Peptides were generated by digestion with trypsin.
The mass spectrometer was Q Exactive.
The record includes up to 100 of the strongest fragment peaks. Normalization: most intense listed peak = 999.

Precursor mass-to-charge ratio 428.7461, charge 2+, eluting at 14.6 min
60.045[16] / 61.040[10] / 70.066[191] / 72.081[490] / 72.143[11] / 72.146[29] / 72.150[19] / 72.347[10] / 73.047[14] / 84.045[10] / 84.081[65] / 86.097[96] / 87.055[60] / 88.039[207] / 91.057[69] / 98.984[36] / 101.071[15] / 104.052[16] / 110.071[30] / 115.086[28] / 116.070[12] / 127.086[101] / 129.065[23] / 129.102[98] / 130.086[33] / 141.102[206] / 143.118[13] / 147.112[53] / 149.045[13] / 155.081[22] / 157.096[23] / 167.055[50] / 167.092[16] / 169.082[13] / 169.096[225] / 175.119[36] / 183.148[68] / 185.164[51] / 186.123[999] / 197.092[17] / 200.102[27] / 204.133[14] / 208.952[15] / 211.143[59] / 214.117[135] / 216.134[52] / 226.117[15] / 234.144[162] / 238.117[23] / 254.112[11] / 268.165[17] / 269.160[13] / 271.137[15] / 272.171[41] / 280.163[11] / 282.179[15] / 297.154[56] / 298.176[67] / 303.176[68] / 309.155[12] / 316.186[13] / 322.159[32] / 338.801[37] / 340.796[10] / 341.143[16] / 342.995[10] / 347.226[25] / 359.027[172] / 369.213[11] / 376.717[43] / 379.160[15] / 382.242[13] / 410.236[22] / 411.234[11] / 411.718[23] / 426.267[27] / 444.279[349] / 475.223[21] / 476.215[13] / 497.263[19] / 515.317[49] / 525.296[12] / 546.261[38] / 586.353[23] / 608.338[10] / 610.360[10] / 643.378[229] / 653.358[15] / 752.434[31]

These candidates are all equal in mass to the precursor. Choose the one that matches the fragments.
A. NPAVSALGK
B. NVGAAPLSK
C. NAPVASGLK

Choice B, NVGAAPLSK. How many b and y ions does each candidate match? 3 for A, 9 for B and 1 for C.

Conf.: 99%
Annotated peaks:
186.123	a2
72.081	immonium V
444.279	y4
643.378	y7
169.096	int(AP)
141.102	int(AP-CO)
70.066	immonium P
234.144	y2
214.117	b2
129.102	y1-H2O
86.097	immonium L/I
183.148	int(PL-CO)
298.176	int(PLS)
84.081	immonium K-NH3
87.055	a1
211.143	int(PL)
297.154	int(GAAP)
147.112	y1
216.134	y2-H2O
515.317	y5
130.086	y1-NH3
426.267	y4-H2O
200.102	int(GAA)
347.226	y3
586.353	y6
157.096	int(VG)
129.065	int(GA)
197.092	b2-NH3
60.045	immonium S
271.137	b3
101.071	int(GA-CO)
282.179	int(APL)
280.163	int(PLS-H2O)
369.213	int(APLS)
254.112	b3-NH3